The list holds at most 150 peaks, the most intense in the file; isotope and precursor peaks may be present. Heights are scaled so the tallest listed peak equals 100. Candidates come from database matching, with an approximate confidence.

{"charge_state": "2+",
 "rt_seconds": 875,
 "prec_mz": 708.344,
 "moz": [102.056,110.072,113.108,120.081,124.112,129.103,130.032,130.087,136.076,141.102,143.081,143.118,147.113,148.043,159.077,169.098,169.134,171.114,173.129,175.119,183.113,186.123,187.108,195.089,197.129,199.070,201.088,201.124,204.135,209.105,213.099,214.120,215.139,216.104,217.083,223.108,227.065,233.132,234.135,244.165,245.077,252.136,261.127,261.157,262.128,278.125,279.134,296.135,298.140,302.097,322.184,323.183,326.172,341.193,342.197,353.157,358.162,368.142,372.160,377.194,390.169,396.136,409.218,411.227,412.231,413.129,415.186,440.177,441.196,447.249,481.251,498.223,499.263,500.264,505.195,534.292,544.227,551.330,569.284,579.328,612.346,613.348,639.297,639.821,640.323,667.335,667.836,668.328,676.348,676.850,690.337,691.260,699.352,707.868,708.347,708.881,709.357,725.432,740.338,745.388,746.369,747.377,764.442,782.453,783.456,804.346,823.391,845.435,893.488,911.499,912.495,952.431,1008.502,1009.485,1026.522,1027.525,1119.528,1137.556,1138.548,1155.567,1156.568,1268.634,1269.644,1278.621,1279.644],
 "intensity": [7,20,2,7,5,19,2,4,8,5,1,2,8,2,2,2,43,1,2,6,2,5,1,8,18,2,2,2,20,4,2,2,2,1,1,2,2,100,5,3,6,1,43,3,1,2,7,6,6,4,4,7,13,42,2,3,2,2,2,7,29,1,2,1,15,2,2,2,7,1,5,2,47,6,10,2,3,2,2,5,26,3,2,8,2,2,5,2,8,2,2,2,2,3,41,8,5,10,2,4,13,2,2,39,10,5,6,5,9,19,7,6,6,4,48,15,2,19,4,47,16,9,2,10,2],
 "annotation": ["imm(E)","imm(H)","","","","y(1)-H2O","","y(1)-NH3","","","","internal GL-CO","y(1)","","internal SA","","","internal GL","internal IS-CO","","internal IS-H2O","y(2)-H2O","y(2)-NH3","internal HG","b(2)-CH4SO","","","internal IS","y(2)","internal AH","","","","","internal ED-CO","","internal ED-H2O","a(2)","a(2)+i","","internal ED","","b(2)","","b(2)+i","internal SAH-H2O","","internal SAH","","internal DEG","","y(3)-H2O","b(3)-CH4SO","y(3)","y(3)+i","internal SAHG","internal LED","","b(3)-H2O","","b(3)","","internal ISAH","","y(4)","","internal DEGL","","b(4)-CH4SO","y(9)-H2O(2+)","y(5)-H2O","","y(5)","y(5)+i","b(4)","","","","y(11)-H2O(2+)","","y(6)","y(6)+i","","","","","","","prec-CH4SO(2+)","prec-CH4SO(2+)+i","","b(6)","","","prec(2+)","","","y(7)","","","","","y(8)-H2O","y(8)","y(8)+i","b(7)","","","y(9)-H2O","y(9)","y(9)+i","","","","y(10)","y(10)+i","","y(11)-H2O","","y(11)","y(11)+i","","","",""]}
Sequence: M(ox)LEDEGLISAHGK
Posterior probability: 99%
Calculated monoisotopic mass: 1414.6762 Da; Matched intensity: 76%; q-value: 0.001; Measured neutral mass: 1414.673 Da

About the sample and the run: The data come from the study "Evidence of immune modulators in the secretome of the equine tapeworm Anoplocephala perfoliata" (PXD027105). Peptides were produced with trypsin as the protease. MS instrument: Q Exactive HF.